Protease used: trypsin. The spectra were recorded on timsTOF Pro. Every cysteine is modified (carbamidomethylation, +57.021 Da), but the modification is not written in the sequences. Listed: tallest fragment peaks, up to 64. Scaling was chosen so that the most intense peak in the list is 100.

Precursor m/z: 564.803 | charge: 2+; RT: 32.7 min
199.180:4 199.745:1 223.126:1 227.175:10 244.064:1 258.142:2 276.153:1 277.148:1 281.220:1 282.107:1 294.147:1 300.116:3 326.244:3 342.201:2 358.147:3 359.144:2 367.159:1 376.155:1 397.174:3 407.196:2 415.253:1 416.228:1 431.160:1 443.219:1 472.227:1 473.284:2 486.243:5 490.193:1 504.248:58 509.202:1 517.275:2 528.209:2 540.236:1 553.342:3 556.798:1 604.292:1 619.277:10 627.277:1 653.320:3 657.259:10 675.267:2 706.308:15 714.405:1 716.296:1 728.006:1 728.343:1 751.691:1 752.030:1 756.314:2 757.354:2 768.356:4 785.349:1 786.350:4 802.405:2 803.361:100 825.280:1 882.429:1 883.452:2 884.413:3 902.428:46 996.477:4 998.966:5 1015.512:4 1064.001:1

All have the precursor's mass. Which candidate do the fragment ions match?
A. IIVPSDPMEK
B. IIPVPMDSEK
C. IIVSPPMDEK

Selected: A, IIVPSDPMEK. Matches (b and y ions) = 10 for A, 5 for B and 7 for C.

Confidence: high
Peak labels: [(276.153, "y2"), (407.196, "y3"), (504.248, "y4"), (619.277, "y5"), (706.308, "y6"), (803.361, "y7"), (902.428, "y8"), (1015.512, "y9"), (227.175, "b2"), (326.244, "b3"), (258.142, "y2-H2O"), (486.243, "y4-H2O"), (785.349, "y7-H2O"), (884.413, "y8-H2O"), (199.180, "a2"), (397.174, "PSDP internal"), (431.160, "SDPM internal"), (528.209, "PSDPM internal"), (657.259, "PSDPME internal")]